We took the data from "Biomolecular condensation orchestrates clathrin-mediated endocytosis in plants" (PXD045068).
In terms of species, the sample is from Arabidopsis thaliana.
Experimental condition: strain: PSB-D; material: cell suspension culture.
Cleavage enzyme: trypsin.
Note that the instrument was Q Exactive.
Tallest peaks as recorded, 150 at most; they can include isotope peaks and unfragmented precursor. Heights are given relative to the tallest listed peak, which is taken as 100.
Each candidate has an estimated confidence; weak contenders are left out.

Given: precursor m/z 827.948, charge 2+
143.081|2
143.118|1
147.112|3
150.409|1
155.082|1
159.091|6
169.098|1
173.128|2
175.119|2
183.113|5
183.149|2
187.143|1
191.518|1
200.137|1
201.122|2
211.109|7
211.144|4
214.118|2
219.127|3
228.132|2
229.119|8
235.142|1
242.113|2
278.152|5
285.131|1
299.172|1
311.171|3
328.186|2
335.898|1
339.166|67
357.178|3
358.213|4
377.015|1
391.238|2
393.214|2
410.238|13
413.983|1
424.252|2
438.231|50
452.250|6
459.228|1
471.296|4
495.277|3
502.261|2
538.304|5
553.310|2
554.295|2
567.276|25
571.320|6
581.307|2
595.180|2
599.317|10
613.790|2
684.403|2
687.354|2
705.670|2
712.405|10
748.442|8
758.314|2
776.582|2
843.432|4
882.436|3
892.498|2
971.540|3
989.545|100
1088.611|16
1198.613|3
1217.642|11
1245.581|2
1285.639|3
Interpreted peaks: 989.545 [y9]; 339.166 [b3]; 438.231 [b4]; 567.276 [b5]; 1088.611 [y10]; 410.238 [a4]; 1217.642 [y11]; 599.317 [PGSPIF internal]; 229.119 [VE internal]; 748.442 [y6]; 211.109 [b2]; 452.250 [PGSPI internal]; 538.304 [y4]; 183.113 [a2]; 278.152 [y2]; 358.213 [PIF internal]; 211.144 [PI internal]; 471.296 [PIFI internal]; 357.178 [QVE internal]; 311.171 [a3]; 971.540 [y9-H2O]; 147.112 [y1]; 495.277 [y9 2+]; 201.122 [VE-CO internal]; 228.132 [VQ internal]; 242.113 [PGS internal]; 892.498 [y8]; 328.186 [VEV internal]; 391.238 [y3]; 183.149 [PI-CO internal]; 200.137 [VQ-CO internal]; 155.082 [PG internal]
Match: (-17.03)-QVQVEVPGSPIFIMK
Estimated probability: 99%
Monoisotopic mass: 1653.8800 Da | Share of listed intensity explained: 81% | Cleavages seen: 11 of 14 | Protein's organism: Arabidopsis thaliana | Measured neutral mass: 1653.881 Da | Order not shown by the fragments: Q1-V2, G8-S9, P10-I11